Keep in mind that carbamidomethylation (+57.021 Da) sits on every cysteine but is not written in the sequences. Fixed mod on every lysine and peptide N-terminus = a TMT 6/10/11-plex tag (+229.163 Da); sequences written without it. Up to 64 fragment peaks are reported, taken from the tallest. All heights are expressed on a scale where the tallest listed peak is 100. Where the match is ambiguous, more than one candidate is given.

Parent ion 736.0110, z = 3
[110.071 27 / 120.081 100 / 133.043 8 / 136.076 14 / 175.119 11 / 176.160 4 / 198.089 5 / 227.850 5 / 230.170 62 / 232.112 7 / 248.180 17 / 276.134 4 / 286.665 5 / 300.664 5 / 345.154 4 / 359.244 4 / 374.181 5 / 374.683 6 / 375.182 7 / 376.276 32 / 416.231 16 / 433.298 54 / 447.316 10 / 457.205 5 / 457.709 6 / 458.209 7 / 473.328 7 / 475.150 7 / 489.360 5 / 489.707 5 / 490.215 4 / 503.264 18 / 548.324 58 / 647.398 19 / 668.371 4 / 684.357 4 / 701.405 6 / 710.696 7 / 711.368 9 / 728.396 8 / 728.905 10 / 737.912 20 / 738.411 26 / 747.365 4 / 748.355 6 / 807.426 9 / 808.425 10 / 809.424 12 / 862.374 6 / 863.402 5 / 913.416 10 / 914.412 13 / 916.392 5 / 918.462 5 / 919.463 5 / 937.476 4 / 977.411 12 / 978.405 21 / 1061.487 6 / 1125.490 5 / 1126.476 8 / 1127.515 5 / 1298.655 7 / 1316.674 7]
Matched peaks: 120.081 [F immonium], 133.043 [C(cam) immonium], 230.170 [intact tag], 276.134 [int(FQ)], 359.244 [y1-NH3], 376.276 [y1], 416.231 [b2], 433.298 [y2], 475.150 [int(PM(+15.99)DD)], 503.264 [b3], 548.324 [y3], 647.398 [y4], 747.365 [b5], 807.426 [y5], 862.374 [b6], 913.416 [b7-CH4SO], 918.462 [y6-NH3], 919.463 [y6-NH3 isotope], 977.411 [b7]
Suggested sequence: ADSPM(+15.99)DDFFQCVN(+0.98)GK
Assignment confidence: probable
Lower-ranked matches: none close
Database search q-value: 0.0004
Protein match: Complement factor I (CFI, P05156)
Protein's organism: Homo sapiens
Order taken from the database: A1-D2, P4-M5, F8-Q10

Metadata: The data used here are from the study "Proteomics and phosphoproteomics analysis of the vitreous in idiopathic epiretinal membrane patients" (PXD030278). The biological source of the sample is Homo sapiens. Digested with trypsin. MS instrument: Orbitrap Exploris 480 | fragmentation: HCD.